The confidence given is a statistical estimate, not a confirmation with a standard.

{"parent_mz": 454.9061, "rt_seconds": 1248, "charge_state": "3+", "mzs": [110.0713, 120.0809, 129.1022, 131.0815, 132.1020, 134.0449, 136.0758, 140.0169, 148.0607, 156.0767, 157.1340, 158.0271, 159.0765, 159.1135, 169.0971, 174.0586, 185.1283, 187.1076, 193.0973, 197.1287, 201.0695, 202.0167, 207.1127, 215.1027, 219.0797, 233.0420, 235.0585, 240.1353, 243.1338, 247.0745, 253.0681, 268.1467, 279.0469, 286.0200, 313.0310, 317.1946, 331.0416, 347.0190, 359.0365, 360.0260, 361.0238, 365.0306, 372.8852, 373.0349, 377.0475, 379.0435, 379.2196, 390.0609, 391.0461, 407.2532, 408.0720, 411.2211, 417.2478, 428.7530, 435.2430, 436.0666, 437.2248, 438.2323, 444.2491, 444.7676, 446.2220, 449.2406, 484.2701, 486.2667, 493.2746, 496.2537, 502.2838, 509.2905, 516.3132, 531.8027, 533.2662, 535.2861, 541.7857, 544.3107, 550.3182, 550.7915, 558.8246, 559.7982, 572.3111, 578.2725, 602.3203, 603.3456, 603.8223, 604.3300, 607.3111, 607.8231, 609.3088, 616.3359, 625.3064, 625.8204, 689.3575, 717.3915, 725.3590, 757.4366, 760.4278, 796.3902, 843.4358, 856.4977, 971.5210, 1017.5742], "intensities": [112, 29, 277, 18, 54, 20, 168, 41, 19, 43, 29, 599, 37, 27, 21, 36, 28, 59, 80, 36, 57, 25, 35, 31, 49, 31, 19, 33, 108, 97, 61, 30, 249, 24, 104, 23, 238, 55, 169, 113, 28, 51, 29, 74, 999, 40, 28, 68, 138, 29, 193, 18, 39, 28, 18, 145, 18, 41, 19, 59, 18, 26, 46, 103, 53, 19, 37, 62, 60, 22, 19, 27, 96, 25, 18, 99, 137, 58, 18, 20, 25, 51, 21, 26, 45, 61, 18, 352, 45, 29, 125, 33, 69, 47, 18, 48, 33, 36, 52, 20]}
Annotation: y11 2+ 616.3359; y10 2+ 558.8246; y2-H2O 243.1338; b2 247.0745; y9 2+ 509.2905; y11-NH3 2+ 607.8231; y8 2+ 444.7676; y1 132.1020; a2 219.0797; y10 3+ 372.8852; y6 604.3300; y9 1017.5742; y7 760.4278
Possible sequences: {"MDVEKRGSAKEL": 0.90}
Calculated monoisotopic mass: 1361.6973 Da | Precursor mass error: -0.6 ppm | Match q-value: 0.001 | Neutral mass: 1361.696 Da | Order not fixed by the main ion series: G7-E11

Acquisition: Organisms in this study: Escherichia coli and Homo sapiens. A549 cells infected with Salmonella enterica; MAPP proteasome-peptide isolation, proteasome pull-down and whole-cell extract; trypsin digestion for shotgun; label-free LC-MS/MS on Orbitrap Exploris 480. Sample details: strain: A549; material: cells. Undigested sample; no protease applied. Acquisition details: instrument Orbitrap Exploris 480, fragmentation HCD.